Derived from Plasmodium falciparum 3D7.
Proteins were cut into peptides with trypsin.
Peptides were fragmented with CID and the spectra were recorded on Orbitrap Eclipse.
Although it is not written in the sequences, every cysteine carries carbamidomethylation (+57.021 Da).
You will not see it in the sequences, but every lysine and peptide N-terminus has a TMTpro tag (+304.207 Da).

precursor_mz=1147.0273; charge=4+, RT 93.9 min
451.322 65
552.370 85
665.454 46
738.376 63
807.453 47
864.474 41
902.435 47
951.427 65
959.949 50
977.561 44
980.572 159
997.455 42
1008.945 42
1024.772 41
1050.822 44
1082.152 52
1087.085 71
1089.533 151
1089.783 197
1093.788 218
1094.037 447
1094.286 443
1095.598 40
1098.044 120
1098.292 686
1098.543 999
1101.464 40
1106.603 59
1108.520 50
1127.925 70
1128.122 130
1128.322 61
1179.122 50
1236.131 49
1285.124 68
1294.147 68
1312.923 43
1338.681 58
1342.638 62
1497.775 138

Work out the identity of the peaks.
451.322: y1+ +K, 552.370: y2+ +T, 665.454: y3+ +L, 980.572: y6+ +SNN, 1095.598: y7+ +D, 1338.681: y9+ +NE, 738.376: y10++ +H, 951.427: y13++ +S(ph)CV, 1008.945: y14++ +D, 807.453: b5+, 864.474: b6+ +G, 977.561: b7+ +I, 1106.603: b8+ +E, 1497.775: b11+ +LYD, 1087.085: b14++ +NEK, 1285.124: b17++ +NS(ph)D, 1342.638: b18++ +D, 902.435: y13-H3PO4++, 959.949: y14-H3PO4++, 1236.131: b17-H3PO4++

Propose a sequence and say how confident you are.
{"STSNIGIELYDNEKNS(ph)DDS(ph)CVHNEDSNNLTK": "probable"}

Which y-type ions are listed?
y1, y2, y3, y6, y7, y9, y10, y13 and y14.

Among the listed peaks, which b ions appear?
b5, b6, b7, b8, b11, b14, b17 and b18.

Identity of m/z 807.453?
mz=807.453; ion=b5+; description=the first 5 residues (STSNI), charge 1+

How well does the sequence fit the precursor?
Against the calculated m/z of 1147.0278, the error is -0.5 ppm.